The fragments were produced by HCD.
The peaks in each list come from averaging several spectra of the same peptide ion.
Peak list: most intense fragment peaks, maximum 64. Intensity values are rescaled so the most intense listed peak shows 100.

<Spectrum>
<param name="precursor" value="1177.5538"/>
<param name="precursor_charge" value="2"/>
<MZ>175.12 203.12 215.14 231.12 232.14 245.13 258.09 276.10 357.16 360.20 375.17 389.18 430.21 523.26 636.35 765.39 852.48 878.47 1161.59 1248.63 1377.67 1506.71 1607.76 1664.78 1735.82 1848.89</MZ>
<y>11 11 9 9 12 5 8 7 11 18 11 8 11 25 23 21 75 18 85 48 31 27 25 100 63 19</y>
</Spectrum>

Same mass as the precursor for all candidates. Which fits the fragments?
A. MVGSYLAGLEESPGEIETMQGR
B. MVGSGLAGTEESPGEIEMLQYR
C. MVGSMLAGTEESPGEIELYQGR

Chosen: C (MVGSMLAGTEESPGEIELYQGR).

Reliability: secure, 99%
Fragment ions:
ion	m/z
y15	1664.78
y10	1161.59
y16	1735.82
y11	1248.63
y12	1377.67
y13	1506.71
y4	523.26
y14	1607.76
y5	636.35
y6	765.39
y17	1848.89
y3	360.20
y7	878.47
y2	232.14
b4	375.17
b4-H2O	357.16
a2	203.12
y1	175.12
b2	231.12
internal GSM-H2O	258.09
internal GSML	389.18
internal GSM	276.10
internal ML	245.13